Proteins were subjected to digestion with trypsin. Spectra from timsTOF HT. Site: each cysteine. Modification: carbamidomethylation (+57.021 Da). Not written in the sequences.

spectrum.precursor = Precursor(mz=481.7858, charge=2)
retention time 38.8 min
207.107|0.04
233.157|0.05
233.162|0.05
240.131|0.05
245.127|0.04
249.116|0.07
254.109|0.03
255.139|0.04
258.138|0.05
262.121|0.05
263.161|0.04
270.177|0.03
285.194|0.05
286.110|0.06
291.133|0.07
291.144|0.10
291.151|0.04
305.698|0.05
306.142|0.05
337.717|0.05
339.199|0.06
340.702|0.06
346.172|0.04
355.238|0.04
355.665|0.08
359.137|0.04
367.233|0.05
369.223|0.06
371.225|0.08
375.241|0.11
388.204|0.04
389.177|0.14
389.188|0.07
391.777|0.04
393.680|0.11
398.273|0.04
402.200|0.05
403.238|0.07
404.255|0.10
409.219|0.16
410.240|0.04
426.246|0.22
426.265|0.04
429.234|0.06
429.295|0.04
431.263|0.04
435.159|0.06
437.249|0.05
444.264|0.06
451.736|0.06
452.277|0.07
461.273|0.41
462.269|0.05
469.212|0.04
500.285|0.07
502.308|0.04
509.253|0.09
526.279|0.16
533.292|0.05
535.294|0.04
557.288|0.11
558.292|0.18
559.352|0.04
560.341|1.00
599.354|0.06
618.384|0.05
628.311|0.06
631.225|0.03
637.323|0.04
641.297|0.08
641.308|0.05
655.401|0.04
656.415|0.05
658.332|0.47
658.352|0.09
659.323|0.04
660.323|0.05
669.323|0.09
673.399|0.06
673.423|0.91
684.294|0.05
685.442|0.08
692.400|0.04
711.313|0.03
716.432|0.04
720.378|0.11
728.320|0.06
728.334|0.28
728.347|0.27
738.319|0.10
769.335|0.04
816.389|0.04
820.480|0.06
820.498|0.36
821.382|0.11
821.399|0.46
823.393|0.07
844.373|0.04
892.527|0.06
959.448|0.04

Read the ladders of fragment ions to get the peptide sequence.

Precursor: m/z 481.7858; charge: 2+; neutral mass: 961.557 Da.

y series (read from the C-terminus; start 19.018, water plus a proton):
y? 404.255: +385.237 = a gap that this step does not resolve
y? 461.273: +57.018 = G
y? 560.341: +99.068 = V
y? 673.423: +113.082 = L/I
y? 820.498: +147.075 = F
Subtracting the last y ion from MH+: 142.07 = perhaps A + A

b-ion series, N-terminus onward, starting at 1.007 (a proton):
b? 403.238: +402.231 = a gap that this step does not resolve
b? 502.308: +99.070 = V

Putting the steps together: (142.07 Da)FLVG(385.237 Da). This is not a full sequence. L stands for leucine or isoleucine, which have the same mass.

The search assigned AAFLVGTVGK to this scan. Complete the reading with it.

Gap 142.07 -> AA (142.074)
Gap 385.237 -> TVGK (385.233)
The peptide's calculated mass is 961.560 Da.

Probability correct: 0.99
Matched peaks: y_3-18 285.194, a_4 375.241, b_4 403.238, y_4 404.255, y_5 461.273, b_5 502.308, y_6 560.341, y_7-18 655.401, y_7 673.423, y_8 820.498